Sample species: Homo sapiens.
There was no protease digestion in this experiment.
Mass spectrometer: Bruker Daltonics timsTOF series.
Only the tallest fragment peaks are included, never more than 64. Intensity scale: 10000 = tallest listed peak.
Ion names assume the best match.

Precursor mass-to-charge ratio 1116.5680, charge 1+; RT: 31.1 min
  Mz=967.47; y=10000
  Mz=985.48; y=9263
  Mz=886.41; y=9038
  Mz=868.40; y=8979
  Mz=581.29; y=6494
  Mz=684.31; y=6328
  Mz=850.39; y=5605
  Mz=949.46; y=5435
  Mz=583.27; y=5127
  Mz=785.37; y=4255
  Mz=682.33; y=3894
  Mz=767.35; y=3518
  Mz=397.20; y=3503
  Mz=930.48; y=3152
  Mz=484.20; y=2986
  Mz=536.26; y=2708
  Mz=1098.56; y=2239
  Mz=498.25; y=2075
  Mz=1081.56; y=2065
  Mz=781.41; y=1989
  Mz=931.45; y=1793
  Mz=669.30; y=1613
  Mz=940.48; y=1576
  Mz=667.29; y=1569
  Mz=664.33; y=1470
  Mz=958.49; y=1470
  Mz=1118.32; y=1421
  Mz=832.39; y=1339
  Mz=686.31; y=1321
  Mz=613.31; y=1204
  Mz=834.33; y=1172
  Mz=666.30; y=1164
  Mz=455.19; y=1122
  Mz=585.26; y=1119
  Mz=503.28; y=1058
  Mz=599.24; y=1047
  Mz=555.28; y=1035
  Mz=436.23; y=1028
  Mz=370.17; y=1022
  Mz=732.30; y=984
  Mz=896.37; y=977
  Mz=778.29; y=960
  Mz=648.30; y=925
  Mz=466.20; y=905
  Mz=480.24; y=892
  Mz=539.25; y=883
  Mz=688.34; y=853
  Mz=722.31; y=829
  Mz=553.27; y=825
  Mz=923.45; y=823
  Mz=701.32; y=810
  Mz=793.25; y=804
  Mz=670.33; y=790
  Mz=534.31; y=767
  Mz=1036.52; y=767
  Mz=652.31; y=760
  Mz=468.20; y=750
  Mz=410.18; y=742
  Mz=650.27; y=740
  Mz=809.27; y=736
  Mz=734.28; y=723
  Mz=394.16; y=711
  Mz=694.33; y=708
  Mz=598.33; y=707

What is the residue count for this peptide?
Residue count: 11.

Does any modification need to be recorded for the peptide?
No modification to report.

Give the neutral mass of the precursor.
1115.561 Da, found by subtracting 1.00728 from the m/z and multiplying the difference by 1.

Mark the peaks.
ion	m/z
y(5)	534.31
y(9)	930.48
b(5)	484.20
b(6) +V	583.27
b(7) +T	684.31
b(8) +T	785.37
b(9) +T	886.41
b(10) +V	985.48
b(5)-H2O	466.20
b(7)-H2O	666.30
b(8)-H2O	767.35
b(9)-H2O	868.40
b(10)-H2O	967.47
a(6)	555.28
parent-H2O	1098.56
int. PAEV	397.20
int. PAEVT	498.25

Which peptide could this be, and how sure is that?
1) GEPAEVTTTVL - 99%

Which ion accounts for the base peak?
The peak at m/z 967.47 comes from b(10)-H2O, that is, the first 10 residues (GEPAEVTTTV), charge 1+ after loss of water.

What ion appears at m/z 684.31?
What appears at m/z 684.31 is b(7), namely the first 7 residues (GEPAEVT), charge 1+.

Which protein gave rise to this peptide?
Intercellular adhesion molecule 1 (ICAM1, P05362), residues 164 to 174.